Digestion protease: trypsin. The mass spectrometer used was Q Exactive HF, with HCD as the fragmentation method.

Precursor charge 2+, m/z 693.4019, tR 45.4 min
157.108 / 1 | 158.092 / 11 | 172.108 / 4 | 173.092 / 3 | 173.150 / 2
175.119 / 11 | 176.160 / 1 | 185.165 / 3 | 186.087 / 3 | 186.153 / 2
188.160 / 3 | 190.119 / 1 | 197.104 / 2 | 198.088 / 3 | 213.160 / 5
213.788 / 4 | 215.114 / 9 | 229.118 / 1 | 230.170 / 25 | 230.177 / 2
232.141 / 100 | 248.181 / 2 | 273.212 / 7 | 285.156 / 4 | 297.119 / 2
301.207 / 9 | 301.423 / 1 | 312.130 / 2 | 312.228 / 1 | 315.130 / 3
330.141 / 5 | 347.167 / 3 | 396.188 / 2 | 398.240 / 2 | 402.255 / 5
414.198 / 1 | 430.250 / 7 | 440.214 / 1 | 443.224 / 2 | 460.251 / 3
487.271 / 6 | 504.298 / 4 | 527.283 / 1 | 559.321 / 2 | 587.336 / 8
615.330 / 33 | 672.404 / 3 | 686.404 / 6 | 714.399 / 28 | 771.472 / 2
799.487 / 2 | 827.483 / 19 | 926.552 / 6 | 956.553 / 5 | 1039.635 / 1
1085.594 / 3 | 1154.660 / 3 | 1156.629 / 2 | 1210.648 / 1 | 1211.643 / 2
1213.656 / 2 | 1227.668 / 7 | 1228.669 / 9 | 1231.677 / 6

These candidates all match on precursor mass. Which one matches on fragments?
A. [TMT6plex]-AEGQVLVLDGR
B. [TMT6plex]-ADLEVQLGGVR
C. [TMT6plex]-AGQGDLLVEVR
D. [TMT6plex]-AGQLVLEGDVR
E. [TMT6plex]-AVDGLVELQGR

[TMT6plex]-AEGQVLVLDGR, choice A. The number of matched b and y ions is 18 for A, 3 for B, 3 for C, 3 for D and 5 for E.

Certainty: confident, 99%
Annotated peaks: 175.119 y1 +R | 232.141 y2 +G | 347.167 y3 +D | 460.251 y4 +L | 559.321 y5 +V | 672.404 y6 +L | 771.472 y7 +V | 956.553 y9 +GQ | 1085.594 y10 +E | 301.207 b1 +[TMT6plex]-A | 430.250 b2 +E | 487.271 b3 +G | 615.330 b4 +Q | 714.399 b5 +V | 827.483 b6 +L | 926.552 b7 +V | 1039.635 b8 +L | 1154.660 b9 +D | 157.108 y1-H2O | 158.092 y1-NH3 | 215.114 y2-NH3 | 330.141 y3-NH3 | 443.224 y4-NH3 | 273.212 a1 | 402.255 a2 | 587.336 a4 | 686.404 a5 | 799.487 a6 | 185.165 internal-VL-CO | 186.087 internal-GQ | 213.160 internal-VL | 229.118 internal-LD | 285.156 internal-GQV | 297.119 internal-EGQ-H2O | 312.228 internal-VLV | 315.130 internal-EGQ | 398.240 internal-GQVL | 414.198 internal-EGQV | 230.170 cleaved tag